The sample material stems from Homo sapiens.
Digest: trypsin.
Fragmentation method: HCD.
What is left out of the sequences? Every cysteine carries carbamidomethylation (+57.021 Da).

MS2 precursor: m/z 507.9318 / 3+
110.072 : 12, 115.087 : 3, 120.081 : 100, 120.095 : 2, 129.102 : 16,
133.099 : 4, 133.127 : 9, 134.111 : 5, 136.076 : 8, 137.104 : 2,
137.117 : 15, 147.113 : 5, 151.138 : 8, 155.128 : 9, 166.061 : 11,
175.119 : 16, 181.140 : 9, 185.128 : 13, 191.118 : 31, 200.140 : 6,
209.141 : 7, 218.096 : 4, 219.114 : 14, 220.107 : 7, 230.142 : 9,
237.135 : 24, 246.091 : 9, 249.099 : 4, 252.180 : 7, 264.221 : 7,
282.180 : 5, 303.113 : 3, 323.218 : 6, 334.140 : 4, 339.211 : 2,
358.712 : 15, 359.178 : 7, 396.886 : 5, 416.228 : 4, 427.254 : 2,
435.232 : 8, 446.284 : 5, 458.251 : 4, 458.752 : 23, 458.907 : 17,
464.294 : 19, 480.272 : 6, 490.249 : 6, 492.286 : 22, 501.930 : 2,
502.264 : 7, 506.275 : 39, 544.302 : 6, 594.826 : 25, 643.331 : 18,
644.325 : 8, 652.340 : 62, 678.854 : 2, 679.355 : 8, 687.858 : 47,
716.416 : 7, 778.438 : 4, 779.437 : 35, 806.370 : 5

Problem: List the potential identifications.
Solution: FADTQKDKEQRR (0.99)

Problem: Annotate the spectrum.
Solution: {"175.119": "y(1)+", "230.142": "y(3)++", "716.416": "y(5)+", "358.712": "y(5)++", "416.228": "y(6)++", "480.272": "y(7)++", "544.302": "y(8)++", "594.826": "y(9)++", "396.886": "y(9)+++", "652.340": "y(10)++", "435.232": "y(10)+++", "687.858": "y(11)++", "458.907": "y(11)+++", "219.114": "b(2)+", "334.140": "b(3)+", "806.370": "b(7)+", "643.331": "y(10)-H2O++", "678.854": "y(11)-H2O++", "191.118": "a(2)+", "501.930": "precursor-H2O+++", "120.081": "Imm-F"}